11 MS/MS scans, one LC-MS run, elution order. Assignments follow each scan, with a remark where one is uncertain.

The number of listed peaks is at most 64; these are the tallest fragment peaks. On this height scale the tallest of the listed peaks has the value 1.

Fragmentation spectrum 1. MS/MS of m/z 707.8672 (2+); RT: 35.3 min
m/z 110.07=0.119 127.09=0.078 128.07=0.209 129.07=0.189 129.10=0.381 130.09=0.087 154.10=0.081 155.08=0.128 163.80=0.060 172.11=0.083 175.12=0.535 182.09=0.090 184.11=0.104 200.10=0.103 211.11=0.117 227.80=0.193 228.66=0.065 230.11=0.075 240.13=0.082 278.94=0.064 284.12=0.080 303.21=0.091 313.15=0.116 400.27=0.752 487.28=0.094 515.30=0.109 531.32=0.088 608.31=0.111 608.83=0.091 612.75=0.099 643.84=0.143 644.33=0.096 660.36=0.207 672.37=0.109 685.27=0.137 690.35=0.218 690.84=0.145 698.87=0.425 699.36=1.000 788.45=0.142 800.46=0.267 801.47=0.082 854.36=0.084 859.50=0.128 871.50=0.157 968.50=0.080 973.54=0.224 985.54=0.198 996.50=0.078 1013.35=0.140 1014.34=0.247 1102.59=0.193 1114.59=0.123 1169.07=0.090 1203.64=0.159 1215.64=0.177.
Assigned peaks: no ion series assigned
Leading candidate: no peptide assigned

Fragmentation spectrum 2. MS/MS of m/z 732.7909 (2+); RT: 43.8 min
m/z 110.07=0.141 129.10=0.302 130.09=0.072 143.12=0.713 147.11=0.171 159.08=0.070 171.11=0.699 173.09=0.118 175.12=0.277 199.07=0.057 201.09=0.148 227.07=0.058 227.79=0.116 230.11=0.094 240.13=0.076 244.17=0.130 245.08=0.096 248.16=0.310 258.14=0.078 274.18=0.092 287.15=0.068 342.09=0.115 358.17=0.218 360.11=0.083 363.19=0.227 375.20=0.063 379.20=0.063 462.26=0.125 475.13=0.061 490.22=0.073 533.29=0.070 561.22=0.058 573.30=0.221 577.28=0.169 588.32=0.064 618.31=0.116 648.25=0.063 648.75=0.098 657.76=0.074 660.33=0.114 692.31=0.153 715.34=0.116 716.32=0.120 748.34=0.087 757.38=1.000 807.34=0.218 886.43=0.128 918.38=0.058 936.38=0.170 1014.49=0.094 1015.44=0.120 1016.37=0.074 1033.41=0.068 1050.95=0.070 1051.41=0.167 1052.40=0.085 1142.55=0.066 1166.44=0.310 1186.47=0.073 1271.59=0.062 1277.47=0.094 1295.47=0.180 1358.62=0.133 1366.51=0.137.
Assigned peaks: no ion series assigned
Leading candidate: unknown

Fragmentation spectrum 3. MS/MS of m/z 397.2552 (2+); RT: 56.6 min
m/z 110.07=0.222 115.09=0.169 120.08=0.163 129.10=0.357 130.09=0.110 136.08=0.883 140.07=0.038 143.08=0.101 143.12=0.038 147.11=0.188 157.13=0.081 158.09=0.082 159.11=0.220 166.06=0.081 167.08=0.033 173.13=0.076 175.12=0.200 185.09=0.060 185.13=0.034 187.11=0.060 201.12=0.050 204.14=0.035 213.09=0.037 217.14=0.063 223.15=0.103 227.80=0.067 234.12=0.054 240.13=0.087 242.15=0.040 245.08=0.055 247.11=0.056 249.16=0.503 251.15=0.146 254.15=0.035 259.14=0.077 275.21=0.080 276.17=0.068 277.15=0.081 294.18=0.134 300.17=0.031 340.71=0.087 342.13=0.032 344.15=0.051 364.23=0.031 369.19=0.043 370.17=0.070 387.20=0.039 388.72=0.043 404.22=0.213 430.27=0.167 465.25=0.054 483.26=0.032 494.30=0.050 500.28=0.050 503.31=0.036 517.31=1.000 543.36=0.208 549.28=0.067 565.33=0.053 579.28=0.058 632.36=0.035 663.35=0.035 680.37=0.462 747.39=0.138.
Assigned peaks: 175.12 [y1+] | 430.27 [y4+] | 543.36 [y5+] | 340.71 [y6++] | 251.15 [b2+] | 364.23 [b3+] | 158.09 [y1-NH3+] | 300.17 [y3-NH3+] | 223.15 [a2+] | 110.07 [Imm-H]
Leading candidate: IHLLAAR
Confidence in the match: 0.35
Competing matches: anything else 0.65

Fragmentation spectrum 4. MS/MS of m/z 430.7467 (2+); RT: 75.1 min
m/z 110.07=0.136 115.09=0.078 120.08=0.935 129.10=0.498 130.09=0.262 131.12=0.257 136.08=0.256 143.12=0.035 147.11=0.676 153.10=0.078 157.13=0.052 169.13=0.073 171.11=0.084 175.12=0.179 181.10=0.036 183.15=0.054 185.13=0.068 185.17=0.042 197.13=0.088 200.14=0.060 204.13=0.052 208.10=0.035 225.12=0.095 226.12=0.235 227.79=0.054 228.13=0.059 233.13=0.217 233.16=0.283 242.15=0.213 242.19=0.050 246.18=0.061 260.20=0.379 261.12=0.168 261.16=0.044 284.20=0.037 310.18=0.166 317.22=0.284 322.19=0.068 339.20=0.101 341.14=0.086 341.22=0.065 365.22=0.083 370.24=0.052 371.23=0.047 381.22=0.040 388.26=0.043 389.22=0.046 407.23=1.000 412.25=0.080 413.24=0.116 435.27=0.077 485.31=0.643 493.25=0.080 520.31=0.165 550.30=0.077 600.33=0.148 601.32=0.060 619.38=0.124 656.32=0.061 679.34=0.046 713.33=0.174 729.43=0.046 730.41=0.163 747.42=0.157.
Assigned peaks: 147.11 [y1+] | 260.20 [y2+] | 388.26 [y3+] | 485.31 [y4+] | 600.33 [y5+] | 261.16 [b2+] | 129.10 [y1-H2O+] | 130.09 [y1-NH3+] | 242.19 [y2-H2O+] | 370.24 [y3-H2O+] | 371.23 [y3-NH3+] | 233.16 [a2+] | 339.20 [internal-PQL] | 341.14 [internal-DPQ] | 120.08 [Imm-F]
Leading candidate: LFDPQLK
Confidence in the match: 0.95
Elemental formula: C41H65N9O11
Protein match: Protein transport protein Sec16A (Sec16a, E9QAT4)
Residues: 1872-1878

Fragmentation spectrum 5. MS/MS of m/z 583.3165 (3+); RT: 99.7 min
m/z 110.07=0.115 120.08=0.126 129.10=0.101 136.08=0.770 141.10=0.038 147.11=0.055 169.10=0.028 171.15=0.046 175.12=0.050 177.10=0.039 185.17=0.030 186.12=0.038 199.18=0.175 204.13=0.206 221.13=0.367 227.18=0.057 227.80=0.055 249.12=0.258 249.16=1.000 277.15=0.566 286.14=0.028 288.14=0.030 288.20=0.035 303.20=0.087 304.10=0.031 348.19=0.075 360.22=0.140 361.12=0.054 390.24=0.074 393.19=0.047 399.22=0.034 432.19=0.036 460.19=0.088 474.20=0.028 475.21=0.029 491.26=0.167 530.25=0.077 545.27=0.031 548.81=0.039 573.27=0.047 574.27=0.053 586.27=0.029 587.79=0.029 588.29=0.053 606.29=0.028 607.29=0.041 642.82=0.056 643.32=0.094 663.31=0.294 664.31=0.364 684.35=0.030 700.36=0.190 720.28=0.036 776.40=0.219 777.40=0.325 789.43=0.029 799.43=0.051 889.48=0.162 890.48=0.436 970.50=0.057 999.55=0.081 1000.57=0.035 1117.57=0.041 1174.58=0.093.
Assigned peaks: no ion series assigned
Leading candidate: unidentified
A peptide near this m/z would explain some peaks: YIIIGDMGVGK, charge 2, m/z 583.32; its peaks: 147.11 [y1+] | 204.13 [y2+] | 277.15 [b2+] | 303.20 [y3+] | 360.22 [y4+] | 390.24 [b3+] | 491.26 [y5+] | 606.29 [y6+] | 663.31 [y7+] | 776.40 [y8+] | 889.48 [y9+]

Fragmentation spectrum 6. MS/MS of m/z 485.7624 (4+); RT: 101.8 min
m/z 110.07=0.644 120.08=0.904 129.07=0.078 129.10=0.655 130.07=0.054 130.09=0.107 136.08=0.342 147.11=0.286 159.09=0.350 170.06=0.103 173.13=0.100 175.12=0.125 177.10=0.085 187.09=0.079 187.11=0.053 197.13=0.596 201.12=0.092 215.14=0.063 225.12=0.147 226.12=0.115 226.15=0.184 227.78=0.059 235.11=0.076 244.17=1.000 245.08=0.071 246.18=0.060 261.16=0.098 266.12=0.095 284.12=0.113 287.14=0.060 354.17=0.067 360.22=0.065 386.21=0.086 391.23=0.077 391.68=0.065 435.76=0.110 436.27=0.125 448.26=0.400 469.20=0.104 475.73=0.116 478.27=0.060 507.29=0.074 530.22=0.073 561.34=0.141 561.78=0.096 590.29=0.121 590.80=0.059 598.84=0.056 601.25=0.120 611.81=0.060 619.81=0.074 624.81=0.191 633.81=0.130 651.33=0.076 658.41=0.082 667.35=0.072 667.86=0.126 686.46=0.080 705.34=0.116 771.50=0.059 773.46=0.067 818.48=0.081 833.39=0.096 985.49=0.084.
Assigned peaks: no ion series assigned
Leading candidate: unknown

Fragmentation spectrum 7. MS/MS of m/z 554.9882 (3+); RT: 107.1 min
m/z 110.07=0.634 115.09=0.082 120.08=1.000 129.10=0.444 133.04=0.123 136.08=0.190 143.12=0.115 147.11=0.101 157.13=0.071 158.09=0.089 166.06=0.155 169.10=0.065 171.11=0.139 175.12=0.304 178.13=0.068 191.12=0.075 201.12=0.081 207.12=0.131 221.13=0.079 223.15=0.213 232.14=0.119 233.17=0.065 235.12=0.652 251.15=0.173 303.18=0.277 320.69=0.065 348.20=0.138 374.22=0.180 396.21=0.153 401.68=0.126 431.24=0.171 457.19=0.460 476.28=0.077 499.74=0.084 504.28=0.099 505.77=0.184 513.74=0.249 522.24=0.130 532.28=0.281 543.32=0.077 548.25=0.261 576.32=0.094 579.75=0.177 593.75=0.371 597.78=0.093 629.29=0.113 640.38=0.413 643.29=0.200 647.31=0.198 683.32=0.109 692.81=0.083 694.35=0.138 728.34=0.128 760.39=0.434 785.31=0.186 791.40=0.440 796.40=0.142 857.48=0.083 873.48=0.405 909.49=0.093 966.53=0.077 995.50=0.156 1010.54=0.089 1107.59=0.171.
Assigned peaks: no ion series assigned
Leading candidate: not identified
A peptide near this m/z would explain some peaks: KTC[Carbamidomethyl]EEHQLC[Carbamidomethyl]VVAVLPHILDTGAAGR, charge 5, m/z 555.69; its peaks: 175.12 [y1+] | 232.14 [y2+] | 303.18 [y3+] | 374.22 [y4+] | 431.24 [y5+] | 532.28 [y6+] | 647.31 [y7+] | 760.39 [y8+] | 873.48 [y9+] | 1010.54 [y10+] | 1107.59 [y11+]

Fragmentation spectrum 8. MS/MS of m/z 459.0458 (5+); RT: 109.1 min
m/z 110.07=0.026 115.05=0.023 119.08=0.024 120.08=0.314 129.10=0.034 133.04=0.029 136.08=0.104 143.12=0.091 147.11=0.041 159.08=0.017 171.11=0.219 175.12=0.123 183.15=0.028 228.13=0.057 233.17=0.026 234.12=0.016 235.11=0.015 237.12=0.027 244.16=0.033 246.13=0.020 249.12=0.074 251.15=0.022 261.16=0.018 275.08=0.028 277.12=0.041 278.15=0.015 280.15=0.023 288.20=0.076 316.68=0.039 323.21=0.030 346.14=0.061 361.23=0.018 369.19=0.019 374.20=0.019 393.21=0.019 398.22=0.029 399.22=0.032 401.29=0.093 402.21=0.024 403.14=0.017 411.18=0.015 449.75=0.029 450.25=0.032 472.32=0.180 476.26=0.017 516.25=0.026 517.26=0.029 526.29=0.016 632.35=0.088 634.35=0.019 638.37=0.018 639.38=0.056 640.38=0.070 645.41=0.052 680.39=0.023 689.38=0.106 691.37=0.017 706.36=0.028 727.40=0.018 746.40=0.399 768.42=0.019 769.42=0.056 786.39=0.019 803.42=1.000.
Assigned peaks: no ion series assigned
Leading candidate: no peptide assigned

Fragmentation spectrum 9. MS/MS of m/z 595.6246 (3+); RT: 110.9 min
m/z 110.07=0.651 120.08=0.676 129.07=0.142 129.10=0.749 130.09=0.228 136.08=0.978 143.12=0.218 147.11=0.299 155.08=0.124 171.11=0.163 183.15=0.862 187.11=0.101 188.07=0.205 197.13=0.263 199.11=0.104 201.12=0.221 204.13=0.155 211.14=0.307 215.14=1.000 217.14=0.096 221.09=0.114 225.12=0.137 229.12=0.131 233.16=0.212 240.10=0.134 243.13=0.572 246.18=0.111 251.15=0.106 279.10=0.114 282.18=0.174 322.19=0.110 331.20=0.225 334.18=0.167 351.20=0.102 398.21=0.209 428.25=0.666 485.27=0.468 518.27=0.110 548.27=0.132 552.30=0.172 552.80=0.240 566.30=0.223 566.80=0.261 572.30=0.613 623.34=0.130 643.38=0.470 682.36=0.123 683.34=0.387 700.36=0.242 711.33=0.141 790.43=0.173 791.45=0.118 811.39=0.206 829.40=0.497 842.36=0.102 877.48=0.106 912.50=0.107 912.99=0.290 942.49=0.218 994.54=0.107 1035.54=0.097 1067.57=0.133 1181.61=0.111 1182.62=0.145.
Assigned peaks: no ion series assigned
Leading candidate: no reliable match

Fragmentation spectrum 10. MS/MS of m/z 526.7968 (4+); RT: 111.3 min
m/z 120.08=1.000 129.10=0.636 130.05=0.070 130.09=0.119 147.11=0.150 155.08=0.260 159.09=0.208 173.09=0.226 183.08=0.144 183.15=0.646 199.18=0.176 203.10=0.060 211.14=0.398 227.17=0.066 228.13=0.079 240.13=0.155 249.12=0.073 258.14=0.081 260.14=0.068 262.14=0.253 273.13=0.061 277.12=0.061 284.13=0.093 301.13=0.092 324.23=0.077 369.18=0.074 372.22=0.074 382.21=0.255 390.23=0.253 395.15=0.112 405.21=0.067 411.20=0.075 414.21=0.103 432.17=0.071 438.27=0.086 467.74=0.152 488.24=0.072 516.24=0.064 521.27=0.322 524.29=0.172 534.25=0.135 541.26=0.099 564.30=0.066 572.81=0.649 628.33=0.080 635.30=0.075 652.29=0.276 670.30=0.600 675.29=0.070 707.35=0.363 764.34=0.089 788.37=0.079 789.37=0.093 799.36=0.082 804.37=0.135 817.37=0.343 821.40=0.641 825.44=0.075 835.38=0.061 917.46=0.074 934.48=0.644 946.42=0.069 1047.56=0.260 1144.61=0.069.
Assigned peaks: no ion series assigned
Leading candidate: not identified
A peptide near this m/z would explain some peaks: EATEKEFEPLLNWMKDK, charge 4, m/z 527.76; its peaks: 147.11 [y1+] | 262.14 [y2+] | 390.23 [y3+] | 521.27 [y4+] | 707.35 [y5+] | 821.40 [y6+] | 835.38 [b7+] | 934.48 [y7+] | 1047.56 [y8+] | 1144.61 [y9+]

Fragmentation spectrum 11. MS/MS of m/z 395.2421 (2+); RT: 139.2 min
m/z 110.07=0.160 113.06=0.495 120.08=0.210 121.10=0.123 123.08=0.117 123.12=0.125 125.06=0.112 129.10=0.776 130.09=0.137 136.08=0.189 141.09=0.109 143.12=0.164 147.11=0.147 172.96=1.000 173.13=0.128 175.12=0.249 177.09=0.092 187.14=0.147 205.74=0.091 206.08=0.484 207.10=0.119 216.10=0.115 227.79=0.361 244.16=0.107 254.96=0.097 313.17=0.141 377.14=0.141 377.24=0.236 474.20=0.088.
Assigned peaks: no ion series assigned
Leading candidate: none found

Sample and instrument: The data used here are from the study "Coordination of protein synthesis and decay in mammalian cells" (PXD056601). The sample was obtained from Mus musculus. The enzyme used for digestion was trypsin. Spectra were recorded on Orbitrap Exploris 480 using HCD fragmentation.